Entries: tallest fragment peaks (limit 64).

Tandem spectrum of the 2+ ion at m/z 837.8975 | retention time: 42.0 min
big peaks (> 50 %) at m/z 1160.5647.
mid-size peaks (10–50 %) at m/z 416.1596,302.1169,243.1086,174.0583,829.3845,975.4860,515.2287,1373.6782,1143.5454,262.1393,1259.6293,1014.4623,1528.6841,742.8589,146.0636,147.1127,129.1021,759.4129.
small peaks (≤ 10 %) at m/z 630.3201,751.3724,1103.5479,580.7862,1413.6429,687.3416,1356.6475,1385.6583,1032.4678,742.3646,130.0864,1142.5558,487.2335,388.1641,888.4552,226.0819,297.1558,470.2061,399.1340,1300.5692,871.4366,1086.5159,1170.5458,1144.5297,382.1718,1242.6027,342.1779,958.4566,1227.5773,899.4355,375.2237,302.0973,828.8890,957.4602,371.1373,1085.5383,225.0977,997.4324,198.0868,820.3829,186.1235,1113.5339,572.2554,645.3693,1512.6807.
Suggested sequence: [+42.0106]-MQNVGQSENRNIDK, probability 99%
Modifications: acetylation on the N-terminus
Formula: C66H111N23O26S
Monoisotopic mass: 1673.7791 Da
Bond coverage: 12 of 13
Taxon: Trichoplusia ni
Observed mass: 1673.780 Da
Order not fixed by the main ion series: R10-N11
Assigned peaks: 129.1021 y1-H2O, 130.0864 y1-NH3, 146.0636 a1, 147.1127 y1, 174.0583 b1, 243.1086 internal QN, 262.1393 y2, 302.1169 b2, 342.1779 internal QNV, 375.2237 y3, 388.1641 a3, 399.1340 b3-NH3, 416.1596 b3, 487.2335 a4, 515.2287 b4, 572.2554 b5, 580.7862 y10++, 630.3201 y11++, 645.3693 y5, 687.3416 y12++, 742.3646 y13-H2O++, 742.8589 y13-NH3++, 751.3724 y13++, 759.4129 y6, 828.8890 precursor-H2O++, 829.3845 precursor-NH3++, 888.4552 y7, 958.4566 y8-NH3, 975.4860 y8, 1085.5383 y9-H2O, 1086.5159 y9-NH3, 1103.5479 y9, 1142.5558 y10-H2O, 1143.5454 y10-NH3, 1160.5647 y10, 1242.6027 y11-NH3, 1259.6293 y11, 1300.5692 b11, 1356.6475 y12-NH3, 1373.6782 y12, 1385.6583 a12, 1413.6429 b12, 1528.6841 b13

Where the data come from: Source organism: Trichoplusia ni. Recorded for this sample: strain: High Five cells; material: purified recombinant human UBR4/KCMF1/CALM1 complex with copurified insect proteins; extract: HisTrap affinity and size-exclusion purification. The protease here was trypsin. Acquisition details: instrument Orbitrap Exploris 480, fragmentation HCD.